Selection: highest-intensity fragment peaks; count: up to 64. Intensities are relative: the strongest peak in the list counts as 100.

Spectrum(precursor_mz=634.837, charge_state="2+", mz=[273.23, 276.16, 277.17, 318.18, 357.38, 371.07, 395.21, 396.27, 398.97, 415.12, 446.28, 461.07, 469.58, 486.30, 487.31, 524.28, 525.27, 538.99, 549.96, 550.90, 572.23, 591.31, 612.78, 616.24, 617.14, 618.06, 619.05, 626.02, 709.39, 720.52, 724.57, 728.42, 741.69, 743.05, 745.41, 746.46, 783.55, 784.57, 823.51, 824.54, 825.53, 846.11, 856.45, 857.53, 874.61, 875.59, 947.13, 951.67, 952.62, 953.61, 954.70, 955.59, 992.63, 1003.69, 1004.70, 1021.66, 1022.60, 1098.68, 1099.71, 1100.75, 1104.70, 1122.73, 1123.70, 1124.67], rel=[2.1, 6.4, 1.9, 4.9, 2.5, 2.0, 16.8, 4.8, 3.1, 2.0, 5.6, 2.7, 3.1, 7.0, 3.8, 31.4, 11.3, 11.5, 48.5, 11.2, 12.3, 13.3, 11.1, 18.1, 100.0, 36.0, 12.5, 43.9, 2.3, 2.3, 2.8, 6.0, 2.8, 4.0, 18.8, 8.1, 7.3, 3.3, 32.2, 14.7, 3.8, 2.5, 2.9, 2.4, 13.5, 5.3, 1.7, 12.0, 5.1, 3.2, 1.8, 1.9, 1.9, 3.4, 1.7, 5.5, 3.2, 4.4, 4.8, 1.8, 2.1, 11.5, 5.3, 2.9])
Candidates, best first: {"GLFQWLEFTK": "99%"}
Mods: none
Formula: C63H89N13O15
Theoretical neutral mass: 1267.6601 Da
Share of listed intensity explained: 50%
Bond coverage: 7 of 9
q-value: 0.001
Residues whose order the peaks leave open: G1-L2, W5-L6
Fragment assignments: [(318.18, "b3"), (395.21, "y3"), (396.27, "y3 13C"), (446.28, "b4"), (524.28, "y4"), (525.27, "y4 13C"), (549.96, "y8++"), (626.02, "precursor-H2O++"), (728.42, "b6-NH3"), (745.41, "b6"), (746.46, "b6 13C"), (823.51, "y6"), (824.54, "y6 13C"), (856.45, "b7-H2O"), (874.61, "b7"), (875.59, "b7 13C"), (951.67, "y7"), (952.62, "y7 13C"), (1003.69, "b8-H2O"), (1021.66, "b8"), (1022.60, "b8 13C"), (1098.68, "y8"), (1104.70, "b9-H2O"), (1122.73, "b9"), (1123.70, "b9 13C")]

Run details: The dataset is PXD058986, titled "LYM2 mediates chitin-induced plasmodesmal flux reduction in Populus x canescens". Organism(s): Populus tremula x Populus alba. Sample conditions: strain: INRA 717-1B4; material: leaf; extract: chitin bead affinity pull-down, SDS-PAGE gel slice in-gel tryptic digest. Peptides were produced with trypsin as the protease. Note that the instrument was LTQ Orbitrap Velos. Fragments were measured at unit resolution, so match them within 0.5 m/z.